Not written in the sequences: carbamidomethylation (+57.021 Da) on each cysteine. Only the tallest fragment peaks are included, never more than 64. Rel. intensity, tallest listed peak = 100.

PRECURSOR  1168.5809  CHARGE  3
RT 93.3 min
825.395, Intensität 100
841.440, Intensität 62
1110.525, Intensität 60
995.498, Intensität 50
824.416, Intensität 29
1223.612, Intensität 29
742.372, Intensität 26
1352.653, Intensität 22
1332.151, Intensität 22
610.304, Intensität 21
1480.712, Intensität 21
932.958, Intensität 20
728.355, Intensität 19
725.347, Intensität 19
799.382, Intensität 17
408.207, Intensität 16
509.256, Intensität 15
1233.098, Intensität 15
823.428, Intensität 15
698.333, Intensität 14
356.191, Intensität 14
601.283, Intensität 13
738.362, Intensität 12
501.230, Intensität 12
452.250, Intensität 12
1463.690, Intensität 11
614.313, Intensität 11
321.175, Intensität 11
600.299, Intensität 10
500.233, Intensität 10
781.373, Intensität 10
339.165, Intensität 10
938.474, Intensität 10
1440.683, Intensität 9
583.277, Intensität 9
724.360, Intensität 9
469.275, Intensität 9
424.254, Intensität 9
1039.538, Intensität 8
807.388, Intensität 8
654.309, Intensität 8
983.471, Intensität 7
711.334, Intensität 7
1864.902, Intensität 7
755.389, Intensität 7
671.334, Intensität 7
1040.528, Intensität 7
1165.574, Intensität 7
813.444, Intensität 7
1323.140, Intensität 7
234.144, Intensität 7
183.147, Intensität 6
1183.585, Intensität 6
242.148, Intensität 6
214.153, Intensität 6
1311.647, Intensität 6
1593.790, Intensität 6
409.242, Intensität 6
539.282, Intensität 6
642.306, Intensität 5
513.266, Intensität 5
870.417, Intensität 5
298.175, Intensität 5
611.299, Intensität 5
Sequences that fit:
1) QINISDAVPTPISSDTPSSIQEIDGISQTTSSSK (confidence 99%)
Molecular formula: C146H243N39O60 | Precursor mass error: +1.3 ppm | Matched intensity: 81% | Backbone bonds with an ion: 23 of 33 | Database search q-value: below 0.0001 | Precursor neutral mass: 3502.721 Da
Assignments: 234.144 is y2; 321.175 is y3; 408.207 is y4; 509.256 is y5; 610.304 is y6; 738.362 is y7; 825.395 is y8; 938.474 is y9; 995.498 is y10; 1110.525 is y11; 1223.612 is y12; 1352.653 is y13; 1480.712 is y14; 1593.790 is y15; 1864.902 is y18; 932.958 is y18^2; 983.471 is y19^2; 1233.098 is y24^2; 1332.151 is y26^2; 242.148 is b2; 356.191 is b3; 469.275 is b4; 671.334 is b6; 742.372 is b7; 841.440 is b8; 1039.538 is b10; 807.388 is y8-H2O; 1463.690 is y14-NH3; 1323.140 is y26-H2O^2; 339.165 is b3-NH3; 452.250 is b4-NH3; 539.282 is b5-NH3; 654.309 is b6-NH3; 724.360 is b7-H2O; 725.347 is b7-NH3; 823.428 is b8-H2O; 824.416 is b8-NH3; 214.153 is a2; 813.444 is a8; 298.175 is int. VPT; 409.242 is int. PTPI; 500.233 is int. PISSD; 513.266 is int. PSSIQ; 601.283 is int. PISSDT; 642.306 is int. PSSIQE

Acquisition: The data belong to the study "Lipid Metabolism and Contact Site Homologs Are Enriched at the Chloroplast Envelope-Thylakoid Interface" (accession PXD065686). Species: Lathyrus oleraceus. Sample conditions: material: chloroplast membrane fraction; extract: sucrose gradient membrane fraction, in-gel tryptic digest. Digestion protease: trypsin. Instrument for these spectra: Orbitrap Eclipse.